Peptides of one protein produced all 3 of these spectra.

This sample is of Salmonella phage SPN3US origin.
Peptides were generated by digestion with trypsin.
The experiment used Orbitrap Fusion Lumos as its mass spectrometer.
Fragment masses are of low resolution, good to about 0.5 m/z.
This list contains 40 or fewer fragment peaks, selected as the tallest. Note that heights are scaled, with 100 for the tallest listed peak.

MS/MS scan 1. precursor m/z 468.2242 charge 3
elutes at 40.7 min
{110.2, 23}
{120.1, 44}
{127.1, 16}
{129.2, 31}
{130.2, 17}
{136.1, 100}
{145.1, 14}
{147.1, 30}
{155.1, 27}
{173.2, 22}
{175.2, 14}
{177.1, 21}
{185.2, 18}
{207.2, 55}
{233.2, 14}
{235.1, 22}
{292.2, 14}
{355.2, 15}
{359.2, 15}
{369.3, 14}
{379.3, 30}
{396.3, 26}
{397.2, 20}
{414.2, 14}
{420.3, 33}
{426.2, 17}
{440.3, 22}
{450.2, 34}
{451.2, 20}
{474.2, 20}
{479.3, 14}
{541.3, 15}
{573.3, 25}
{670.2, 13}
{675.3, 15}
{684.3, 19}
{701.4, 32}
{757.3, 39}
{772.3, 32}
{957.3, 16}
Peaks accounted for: 120.1 -> F immonium; 757.3 -> y7; 420.3 -> y12³⁺; 129.2 -> y1-H2O; 147.1 -> y1; 379.3 -> y7²⁺; 110.2 -> H immonium; 426.2 -> y4; 127.1 -> b2-H2O; 957.3 -> y9; 541.3 -> y5; 145.1 -> b2; 479.3 -> y9²⁺; 670.2 -> y6
Leading candidate: SGPGFSLSEDHAAK, 0.99

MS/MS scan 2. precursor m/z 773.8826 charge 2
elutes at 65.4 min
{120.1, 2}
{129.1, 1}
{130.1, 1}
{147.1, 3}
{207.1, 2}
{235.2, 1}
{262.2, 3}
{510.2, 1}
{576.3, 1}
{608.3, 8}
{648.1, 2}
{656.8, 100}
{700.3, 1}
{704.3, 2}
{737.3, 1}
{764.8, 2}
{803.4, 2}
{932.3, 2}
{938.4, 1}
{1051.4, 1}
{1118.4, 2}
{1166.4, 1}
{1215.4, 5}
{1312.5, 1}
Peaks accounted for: 656.8 -> y11²⁺; 608.3 -> y10²⁺; 1215.4 -> y10; 262.2 -> y2; 147.1 -> y1; 803.4 -> y7; 764.8 -> parent-H2O²⁺; 207.1 -> a2; 576.3 -> y5
Leading candidate: FSPPWEVQSNIDK, 0.99

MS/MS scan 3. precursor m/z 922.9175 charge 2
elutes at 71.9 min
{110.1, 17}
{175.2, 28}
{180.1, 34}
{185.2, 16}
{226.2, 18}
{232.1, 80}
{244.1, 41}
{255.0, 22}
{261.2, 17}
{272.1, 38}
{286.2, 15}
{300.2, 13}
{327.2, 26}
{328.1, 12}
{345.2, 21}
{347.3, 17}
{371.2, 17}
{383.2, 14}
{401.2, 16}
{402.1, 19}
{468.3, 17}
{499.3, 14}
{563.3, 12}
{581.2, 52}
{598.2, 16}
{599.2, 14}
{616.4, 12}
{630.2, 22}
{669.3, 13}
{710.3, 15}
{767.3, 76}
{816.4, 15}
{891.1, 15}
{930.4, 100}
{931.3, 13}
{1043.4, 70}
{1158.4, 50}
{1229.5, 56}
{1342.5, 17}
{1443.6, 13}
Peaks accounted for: 930.4 -> y8; 232.1 -> y2; 767.3 -> y7; 1043.4 -> y9; 1229.5 -> y11; 581.2 -> y5; 1158.4 -> y10; 175.2 -> y1; 255.0 -> b3-H2O; 402.1 -> b4; 1342.5 -> y12; 347.3 -> y3; 598.2 -> b6-H2O; 710.3 -> y6; 1443.6 -> y13; 669.3 -> b7-H2O; 931.3 -> y8 iso1; 616.4 -> b6; 563.3 -> y5-H2O
Leading candidate: GTNETLADLYGESFDGR, 0.99

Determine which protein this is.
Uncharacterized protein (SPN3US_0074, G5DEG7).

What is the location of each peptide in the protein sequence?
FSPPWEVQSNIDK (5-17), GTNETLADLYGESFDGR (80-96), SGPGFSLSEDHAAK (117-130).

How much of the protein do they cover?
They cover 44 of 174 residues (25%).